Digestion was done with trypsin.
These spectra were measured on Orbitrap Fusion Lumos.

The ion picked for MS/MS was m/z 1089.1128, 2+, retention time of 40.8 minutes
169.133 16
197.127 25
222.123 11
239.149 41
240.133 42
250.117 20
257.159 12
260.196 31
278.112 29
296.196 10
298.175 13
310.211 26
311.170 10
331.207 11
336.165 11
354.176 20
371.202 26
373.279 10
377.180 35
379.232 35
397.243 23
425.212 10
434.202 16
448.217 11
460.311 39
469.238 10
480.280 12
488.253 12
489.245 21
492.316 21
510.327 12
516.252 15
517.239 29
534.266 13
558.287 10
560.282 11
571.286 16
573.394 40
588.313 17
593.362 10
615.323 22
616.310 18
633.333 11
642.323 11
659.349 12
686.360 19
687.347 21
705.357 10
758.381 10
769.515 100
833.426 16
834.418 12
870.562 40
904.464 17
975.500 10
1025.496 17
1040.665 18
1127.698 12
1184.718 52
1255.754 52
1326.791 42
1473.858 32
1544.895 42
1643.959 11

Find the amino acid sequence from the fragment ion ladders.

A precursor at m/z 1089.1128 with charge 2+ means a neutral mass of 2176.211 Da.

Start at 19.018 (water plus a proton) and follow the y series from the C-terminus:
y2 260.196: +241.178 = a mass that would fit K + L/I
y3 373.279: +113.083 = L/I
y4 460.311: +87.032 = S
y5 573.394: +113.083 = L/I
y7 769.515: +196.121 = a mass that would fit P + V
y8 870.562: +101.047 = T
y10 1040.665: +170.103 = a mass that would fit A + V, or G + L/I
y11 1127.698: +87.033 = S
y12 1184.718: +57.020 = G
y13 1255.754: +71.036 = A
y14 1326.791: +71.037 = A
y15 1473.858: +147.067 = F
y16 1544.895: +71.037 = A
y17 1643.959: +99.064 = V
Remainder from the last y ion to MH+: 533.26 = a stretch of undetermined residues

Stepping through the b ions from the N-terminus, beginning from a proton (1.007):
b2 257.159: +256.152 = a mass that would fit K + Q
b3 371.202: +114.043 = N
b4 534.266: +163.064 = Y
b5 633.333: +99.067 = V

What the steps support is <256.152>NYVAFAAGS<170.103>T<196.121>LSL<241.178>; they leave the rest open. L is written for L/I.

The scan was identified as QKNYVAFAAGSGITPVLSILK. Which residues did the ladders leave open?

256.152 Da is QK, whose residues add up to 256.154.
170.103 Da is GI, whose residues add up to 170.106.
196.121 Da is PV, whose residues add up to 196.121.
241.178 Da is LK, whose residues add up to 241.179.
Peptide mass: 2176.226 Da (calculated).

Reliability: 99%
Assigned peaks: y2 = 260.196, y3 = 373.279, y4 = 460.311, y5 = 573.394, y7 = 769.515, y8 = 870.562, y10 = 1040.665, y11 = 1127.698, y12 = 1184.718, y13 = 1255.754, y14 = 1326.791, y15 = 1473.858, y16 = 1544.895, y17 = 1643.959, b2 = 257.159, b3 = 371.202, b4 = 534.266, b5 = 633.333, b2-H2O = 239.149, b2-NH3 = 240.133, b3-NH3 = 354.176, b4-H2O = 516.252, b4-NH3 = 517.239, b5-H2O = 615.323, b5-NH3 = 616.310, b6-H2O = 686.360, b6-NH3 = 687.347, b7-H2O = 833.426, b7-NH3 = 834.418, b8-H2O = 904.464, b9-H2O = 975.500, b11-H2O++ = 560.282, internal-PV-CO = 169.133, internal-PV = 197.127, internal-NY-CO = 250.117, internal-NY = 278.112, internal-TPV = 298.175, internal-PVL = 310.211, internal-NYV = 377.180, internal-PVLS = 397.243, internal-NYVA = 448.217, internal-PVLSI = 510.327